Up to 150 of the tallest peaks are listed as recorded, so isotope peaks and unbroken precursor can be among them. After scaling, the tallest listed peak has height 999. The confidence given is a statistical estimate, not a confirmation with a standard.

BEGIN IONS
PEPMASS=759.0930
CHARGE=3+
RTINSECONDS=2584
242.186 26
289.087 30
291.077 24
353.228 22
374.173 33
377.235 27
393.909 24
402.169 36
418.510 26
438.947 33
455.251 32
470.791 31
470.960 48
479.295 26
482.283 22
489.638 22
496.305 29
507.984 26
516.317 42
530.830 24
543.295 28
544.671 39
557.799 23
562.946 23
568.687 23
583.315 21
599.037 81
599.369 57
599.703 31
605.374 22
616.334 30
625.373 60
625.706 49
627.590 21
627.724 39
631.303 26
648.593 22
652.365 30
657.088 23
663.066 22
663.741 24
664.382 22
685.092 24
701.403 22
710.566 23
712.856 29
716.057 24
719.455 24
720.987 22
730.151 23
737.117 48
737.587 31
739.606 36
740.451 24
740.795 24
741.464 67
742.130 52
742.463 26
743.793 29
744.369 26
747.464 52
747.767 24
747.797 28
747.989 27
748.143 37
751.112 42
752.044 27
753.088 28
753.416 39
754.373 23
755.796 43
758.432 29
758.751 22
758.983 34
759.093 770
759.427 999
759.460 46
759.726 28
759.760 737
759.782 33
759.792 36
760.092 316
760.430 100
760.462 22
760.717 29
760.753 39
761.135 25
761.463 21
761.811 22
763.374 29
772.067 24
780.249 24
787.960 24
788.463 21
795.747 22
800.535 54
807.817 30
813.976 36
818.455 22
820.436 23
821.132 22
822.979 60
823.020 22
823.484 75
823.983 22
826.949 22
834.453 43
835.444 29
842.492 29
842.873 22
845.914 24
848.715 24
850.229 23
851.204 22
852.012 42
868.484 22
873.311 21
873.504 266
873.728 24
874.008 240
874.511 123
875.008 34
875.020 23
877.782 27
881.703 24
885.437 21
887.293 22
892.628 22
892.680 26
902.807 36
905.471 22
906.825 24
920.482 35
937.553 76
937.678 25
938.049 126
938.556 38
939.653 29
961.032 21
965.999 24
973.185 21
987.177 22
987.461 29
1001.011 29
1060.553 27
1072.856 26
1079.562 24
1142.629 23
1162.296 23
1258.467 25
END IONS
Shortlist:
* [+42.0106]-MDLKTAVFNAARDGKLRLLT - 90%
Modified residues: acetylation on the N-terminus
Molecular formula: C100H171N29O29S
Bond coverage: 6 of 19
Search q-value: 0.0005
Protein: Protein fem-1 homolog C (Fem1c, Q8CEF1)
Neutral mass: 2274.257 Da
Residues whose order the peaks leave open: A6-D13, G14-T20
Peaks accounted for:
| m/z | ion |
|---|---|
| 800.535 | y7 |
| 822.979 | y15++ |
| 873.504 | y16++ |
| 937.553 | y17++ |
| 625.373 | y17+++ |
| 663.066 | y18+++ |
| 701.403 | y19+++ |
| 289.087 | b2 |
| 402.169 | b3 |
| 813.976 | y15-H2O++ |
| 374.173 | a3 |
| 753.088 | parent-H2O+++ |
| 759.093 | parent+++ |
| 625.706 | y17+++ iso1 |
| 753.416 | parent-H2O+++ iso1 |
| 759.427 | parent+++ iso1 |
| 759.760 | parent+++ iso2 |
| 760.092 | parent+++ iso3 |
| 823.484 | y15++ iso1 |
| 823.983 | y15++ iso2 |
| 874.008 | y16++ iso1 |
| 874.511 | y16++ iso2 |
| 875.008 | y16++ iso3 |
| 875.020 | y16++ iso3 |
| 938.049 | y17++ iso1 |
| 938.556 | y17++ iso2 |

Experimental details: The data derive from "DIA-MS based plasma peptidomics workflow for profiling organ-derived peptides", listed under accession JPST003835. Taxonomy: Mus musculus. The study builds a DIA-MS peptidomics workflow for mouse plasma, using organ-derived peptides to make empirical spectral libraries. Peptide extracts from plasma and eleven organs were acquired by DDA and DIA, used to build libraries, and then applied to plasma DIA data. Recorded for this sample: material: cerebellum; extract: endogenous peptide extract. Was there a digestion step? No, the peptides were measured without protease treatment. Run on timsTOF HT.